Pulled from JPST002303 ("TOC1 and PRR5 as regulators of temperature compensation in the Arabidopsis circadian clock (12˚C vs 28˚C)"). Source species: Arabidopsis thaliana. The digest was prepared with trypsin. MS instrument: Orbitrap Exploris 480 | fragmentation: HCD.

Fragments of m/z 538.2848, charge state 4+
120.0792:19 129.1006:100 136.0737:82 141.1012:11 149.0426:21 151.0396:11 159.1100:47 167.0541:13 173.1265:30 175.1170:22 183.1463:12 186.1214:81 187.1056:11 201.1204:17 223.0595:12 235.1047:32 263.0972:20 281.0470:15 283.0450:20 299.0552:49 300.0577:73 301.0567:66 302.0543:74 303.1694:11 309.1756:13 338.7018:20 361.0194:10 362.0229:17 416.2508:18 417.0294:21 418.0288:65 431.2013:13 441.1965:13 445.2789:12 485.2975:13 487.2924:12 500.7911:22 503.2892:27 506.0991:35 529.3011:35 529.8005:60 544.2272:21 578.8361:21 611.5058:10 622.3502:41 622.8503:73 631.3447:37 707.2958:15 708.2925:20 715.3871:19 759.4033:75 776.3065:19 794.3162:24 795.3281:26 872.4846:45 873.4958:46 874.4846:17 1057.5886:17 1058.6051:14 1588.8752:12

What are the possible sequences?
KNEDGYSLSVGKIQQSLQR
Posterior probability: 0.99

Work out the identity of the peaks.
- immonium Y, 136.0737
- y6+, 759.4033
- y7+ isotope, 873.4958
- y7+, 872.4846
- y11++, 622.3502
- y5+, 631.3447
- y9++, 529.3011
- b4-H2O++, 235.1047
- y4+, 503.2892
- b7+, 794.3162
- y1+, 175.1170
- y8++, 500.7911
- y10++, 578.8361
- b5+, 544.2272
- b7-H2O+, 776.3065
- y3+, 416.2508
- y9+, 1057.5886
- b6+, 707.2958
- y14-H2O+, 1588.8752
- y2+, 303.1694